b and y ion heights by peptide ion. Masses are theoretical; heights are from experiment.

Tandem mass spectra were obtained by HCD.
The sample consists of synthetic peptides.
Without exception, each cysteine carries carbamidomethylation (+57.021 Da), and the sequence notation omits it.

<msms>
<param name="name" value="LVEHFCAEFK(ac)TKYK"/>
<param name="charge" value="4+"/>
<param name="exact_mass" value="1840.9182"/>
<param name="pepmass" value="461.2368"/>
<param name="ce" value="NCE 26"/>
<mzs>147.113 213.160 270.163 310.176 355.216 428.750 438.271 455.229 479.261 493.271 500.915 528.790 539.319 543.929 576.952 608.805 682.339 709.424 750.869 815.390 856.493 985.535 1056.572</mzs>
<intensities>6 12 2 6 3 15 2 3 2 3 28 8 17 63 100 13 27 11 18 5 11 3 2</intensities>
<ion>"y1" "b2" "y4^2" "y2" "y5^2" "y6^2" "y3" "y10^3" "b4" "y7^2" "y11^3" "y8^2" "y4" "y12^3" "y13^3" "y9^2" "y10^2" "y5" "y11^2" "y12^2" "y6" "y7" "y8"</ion>
</msms>

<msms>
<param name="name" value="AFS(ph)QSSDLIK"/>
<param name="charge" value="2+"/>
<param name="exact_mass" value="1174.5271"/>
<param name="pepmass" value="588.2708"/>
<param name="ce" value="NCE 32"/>
<mzs>147.113 219.113 260.197 373.281 386.111 488.308 575.340 662.372 790.430</mzs>
<intensities>100 54 38 21 6 7 28 73 21</intensities>
<ion>"y1" "b2" "y2" "y3" "b3" "y4" "y5" "y6" "y7"</ion>
</msms>

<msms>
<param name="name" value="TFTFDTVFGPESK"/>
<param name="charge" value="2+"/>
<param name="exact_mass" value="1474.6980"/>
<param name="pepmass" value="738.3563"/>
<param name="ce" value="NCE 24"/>
<mzs>147.113 234.145 249.123 350.171 460.240 497.239 517.262 612.266 614.298 664.330 713.314 763.398 864.446 959.451 979.473 1126.542 1227.589</mzs>
<intensities>8 12 66 24 15 5 42 8 8 60 5 13 18 5 56 46 100</intensities>
<ion>"y1" "y2" "b2" "b3" "y4" "b4" "y5" "b5" "y11^2" "y6" "b6" "y7" "y8" "b8" "y9" "y10" "y11"</ion>
</msms>

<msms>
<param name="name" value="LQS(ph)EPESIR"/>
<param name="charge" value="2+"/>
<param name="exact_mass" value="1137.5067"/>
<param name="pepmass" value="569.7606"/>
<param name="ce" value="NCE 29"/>
<mzs>175.119 242.150 288.203 301.169 375.235 409.148 504.278 513.219 601.330 730.373 897.371</mzs>
<intensities>16 47 3 15 14 5 3 12 100 29 47</intensities>
<ion>"y1" "b2" "y2" "y5^2" "y3" "b3" "y4" "y8^2" "y5" "y6" "y7"</ion>
</msms>

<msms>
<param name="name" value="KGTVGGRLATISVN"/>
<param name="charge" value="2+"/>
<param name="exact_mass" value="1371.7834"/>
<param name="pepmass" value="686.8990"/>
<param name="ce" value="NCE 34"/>
<mzs>133.061 186.124 232.129 287.171 386.240 432.245 471.280 527.822 571.338 620.872 656.384 769.468 840.505 930.537 941.553 987.558 1054.637 1086.627 1141.669 1187.674 1240.737 1244.696</mzs>
<intensities>93 30 21 11 13 5 44 44 100 26 10 5 13 5 21 41 23 15 26 11 8 33</intensities>
<ion>"y1" "b2" "y2" "b3" "b4" "y4" "b10^2" "b11^2" "b12^2" "b13^2" "b7" "b8" "b9" "y9" "b10" "y10" "b11" "y11" "b12" "y12" "b13" "y13"</ion>
</msms>

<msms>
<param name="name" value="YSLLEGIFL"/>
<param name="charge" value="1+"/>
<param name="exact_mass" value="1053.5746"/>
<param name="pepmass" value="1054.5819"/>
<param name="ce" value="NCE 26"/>
<mzs>251.103 279.170 364.187 449.276 477.271 578.318 606.313 663.335 691.403 776.419 804.487 923.487</mzs>
<intensities>8 32 30 11 25 30 30 100 16 69 5 31</intensities>
<ion>"b2" "y2" "b3" "y4" "b4" "y5" "b5" "b6" "y6" "b7" "y7" "b8"</ion>
</msms>

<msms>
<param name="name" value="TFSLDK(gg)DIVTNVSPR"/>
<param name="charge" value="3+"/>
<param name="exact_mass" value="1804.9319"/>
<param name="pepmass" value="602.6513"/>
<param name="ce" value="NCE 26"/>
<mzs>175.119 249.123 272.172 336.155 337.185 359.204 386.719 449.239 458.272 461.219 517.761 564.266 567.295 572.315 617.819 621.844 673.363 674.841 679.357 724.375 735.899 772.431 779.415 806.404 852.949 921.431 1000.542 1034.515 1133.584</mzs>
<intensities>3 40 13 9 12 48 4 2 23 1 6 3 4 43 4 8 100 2 19 4 11 39 86 3 4 12 9 23 10</intensities>
<ion>"y1" "b2" "y2" "b3" "y6^2" "y3" "y7^2" "b4" "y4" "b7^2" "b8^2" "b5" "b9^2" "y5" "b10^2" "y10^2" "y6" "b11^2" "y11^2" "b12^2" "y12^2" "y7" "y13^2" "b6" "y14^2" "b7" "y9" "b8" "b9"</ion>
</msms>

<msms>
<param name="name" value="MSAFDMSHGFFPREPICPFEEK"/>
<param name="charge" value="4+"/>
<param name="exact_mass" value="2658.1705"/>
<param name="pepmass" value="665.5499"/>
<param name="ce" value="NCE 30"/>
<mzs>147.113 219.080 276.155 290.117 405.198 630.638 649.319 659.649 701.345 703.329 741.671 774.879 790.694 809.350 814.373 843.384 848.414 876.924 945.454 988.970 1019.487 1054.490 1112.004 1127.997 1148.529 1185.538</mzs>
<intensities>11 18 16 2 2 10 12 7 13 9 23 12 46 4 60 100 7 31 25 28 6 11 18 4 4 6</intensities>
<ion>"y1" "b2" "y2" "b3" "y3" "y15^3" "y5" "y16^3" "y11^2" "y17^3" "y18^3" "y12^2" "y19^3" "y6" "y20^3" "y21^3" "y13^2" "y14^2" "y15^2" "y16^2" "y8" "y17^2" "y18^2" "b19^2" "y9" "y19^2"</ion>
</msms>